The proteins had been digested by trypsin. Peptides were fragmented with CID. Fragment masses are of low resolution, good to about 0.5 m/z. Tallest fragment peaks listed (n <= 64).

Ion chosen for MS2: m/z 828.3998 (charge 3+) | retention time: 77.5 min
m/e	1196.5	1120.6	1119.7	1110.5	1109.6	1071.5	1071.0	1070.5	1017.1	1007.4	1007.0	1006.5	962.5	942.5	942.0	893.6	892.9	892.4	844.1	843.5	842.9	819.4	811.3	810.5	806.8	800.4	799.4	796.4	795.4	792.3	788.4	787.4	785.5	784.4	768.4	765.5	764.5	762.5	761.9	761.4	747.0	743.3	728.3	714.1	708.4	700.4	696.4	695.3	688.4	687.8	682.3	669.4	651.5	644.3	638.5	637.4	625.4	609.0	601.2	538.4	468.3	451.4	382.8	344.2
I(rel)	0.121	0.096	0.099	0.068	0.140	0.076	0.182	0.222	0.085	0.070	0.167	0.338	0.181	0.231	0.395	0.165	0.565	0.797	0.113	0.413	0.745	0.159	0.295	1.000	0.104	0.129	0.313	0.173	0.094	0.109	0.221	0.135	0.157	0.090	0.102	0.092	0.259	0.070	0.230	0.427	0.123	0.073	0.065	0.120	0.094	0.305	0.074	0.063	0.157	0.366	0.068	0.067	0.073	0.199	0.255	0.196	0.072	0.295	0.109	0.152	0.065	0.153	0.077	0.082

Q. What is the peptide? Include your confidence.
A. DEVQEVVYFSAADHEPESK(tmtpro) - 99%

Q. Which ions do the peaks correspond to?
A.
344.2: b3
382.8: y4^2+
451.4: y1
538.4: y2
601.2: b5
609.0: y8^2+
625.4: b11-H2O^2+
644.3: y9^2+
682.3: b6-H2O
687.8: y10^2+
700.4: b6
714.1: y16^3+
761.4: y11^2+
764.5: y4
765.5: y4 isotope
799.4: b7
800.4: b7 isotope
842.9: y12^2+
892.4: y13^2+
942.0: y14^2+
962.5: b8
1006.5: y15^2+
1017.1: b18^2+
1070.5: y16^2+
1109.6: b9
1110.5: b9 isotope
1196.5: b10